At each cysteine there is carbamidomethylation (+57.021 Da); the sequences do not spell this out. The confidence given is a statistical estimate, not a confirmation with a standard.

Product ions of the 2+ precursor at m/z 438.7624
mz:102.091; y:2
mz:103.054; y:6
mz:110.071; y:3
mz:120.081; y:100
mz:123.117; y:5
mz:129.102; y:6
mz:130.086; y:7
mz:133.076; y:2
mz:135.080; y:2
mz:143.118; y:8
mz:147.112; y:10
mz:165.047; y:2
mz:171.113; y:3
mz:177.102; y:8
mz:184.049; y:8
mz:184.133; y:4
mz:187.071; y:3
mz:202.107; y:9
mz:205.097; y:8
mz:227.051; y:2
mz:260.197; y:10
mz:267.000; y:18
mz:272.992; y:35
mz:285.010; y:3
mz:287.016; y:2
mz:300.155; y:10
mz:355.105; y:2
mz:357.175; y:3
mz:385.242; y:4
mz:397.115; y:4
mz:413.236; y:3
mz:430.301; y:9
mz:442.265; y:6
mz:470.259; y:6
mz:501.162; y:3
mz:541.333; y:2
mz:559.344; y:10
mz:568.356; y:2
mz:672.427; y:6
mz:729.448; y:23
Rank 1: FGIEGLIK (prob. 99%)
PTMs: none
Precursor error: -1.6 ppm
Bonds covered: 6 of 7
Observed mass: 875.510 Da
Residues the ladder does not order: G5-L6
Peaks accounted for:
- 120.081: imm F
- 129.102: y1-H2O
- 130.086: y1-NH3
- 143.118: int(GI-CO)
- 147.112: y1
- 171.113: int(GI)
- 177.102: a2
- 187.071: int(EG)
- 205.097: b2
- 260.197: y2
- 300.155: int(GIE)
- 357.175: int(GIEG)
- 413.236: int(IEGL)
- 430.301: y4
- 541.333: y5-H2O
- 559.344: y5
- 672.427: y6
- 729.448: y7

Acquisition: This sample is of Saccharomycopsis capsularis origin. Protease: trypsin. Acquisition was done on Q Exactive. Fragment m/z values are singly charged equivalents where a charge could be assigned, and as recorded otherwise.